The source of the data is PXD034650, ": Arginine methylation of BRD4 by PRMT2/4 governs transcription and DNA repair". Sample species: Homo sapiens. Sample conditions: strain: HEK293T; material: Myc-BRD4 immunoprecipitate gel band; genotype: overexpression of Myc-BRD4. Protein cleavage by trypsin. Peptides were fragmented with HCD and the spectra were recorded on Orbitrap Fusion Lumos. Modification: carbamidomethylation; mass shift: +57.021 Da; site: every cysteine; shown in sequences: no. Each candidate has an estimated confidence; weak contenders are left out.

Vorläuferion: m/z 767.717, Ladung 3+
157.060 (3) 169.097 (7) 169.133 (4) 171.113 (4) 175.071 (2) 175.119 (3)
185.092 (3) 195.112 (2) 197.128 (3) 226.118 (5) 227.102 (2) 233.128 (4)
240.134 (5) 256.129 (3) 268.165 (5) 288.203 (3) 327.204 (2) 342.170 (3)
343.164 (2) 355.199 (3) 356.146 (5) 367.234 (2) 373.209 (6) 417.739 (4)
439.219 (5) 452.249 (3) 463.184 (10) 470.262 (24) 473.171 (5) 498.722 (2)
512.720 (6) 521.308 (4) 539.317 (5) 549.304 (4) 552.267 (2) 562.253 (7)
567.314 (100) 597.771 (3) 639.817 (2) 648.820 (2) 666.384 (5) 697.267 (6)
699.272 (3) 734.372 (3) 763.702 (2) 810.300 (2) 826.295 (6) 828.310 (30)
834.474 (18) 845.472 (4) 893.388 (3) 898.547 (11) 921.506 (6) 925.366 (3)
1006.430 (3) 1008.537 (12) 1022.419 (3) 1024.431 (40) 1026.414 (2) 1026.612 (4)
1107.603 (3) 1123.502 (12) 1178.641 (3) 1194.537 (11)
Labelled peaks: 157.060 [int. SS-H2O], 169.097 [int. PA], 169.133 [int. PV-CO], 171.113 [int. VA], 175.071 [int. SS], 185.092 [int. SP], 195.112 [int. PP], 197.128 [int. PV], 227.102 [int. EP], 256.129 [int. SPA], 268.165 [int. PAV], 343.164 [int. SSPA], 355.199 [y3-H2O+], 356.146 [int. EPE], 367.234 [int. PVVA], 373.209 [y3+], 417.739 [y8++], 452.249 [y4-H2O+], 470.262 [y4+], 473.171 [b4+], 549.304 [y5-H2O+], 552.267 [int. PEEPV], 567.314 [y5+], 666.384 [y6+], 697.267 [int. PDEPEE], 699.272 [b6+], 810.300 [b7-H2O+], 828.310 [b7+], 834.474 [y8+], 921.506 [y9+], 925.366 [b8+], 1006.430 [b9-H2O+], 1008.537 [y10+], 1024.431 [b9+], 1107.603 [y11+], 1123.502 [b10+], 1178.641 [y12+], 1194.537 [b11+]
Peptide matches:
1. MPDEPEEPVVAVSSPAVPPPT[+27.9949]K - 70%
2. MPDEPEEPVVAVSSPAVPPPTK[+27.9949] - 15%
The peaks do not settle the modification site.
From protein: Bromodomain-containing protein 4 (BRD4, O60885) | Precursor neutral mass: 2300.129 Da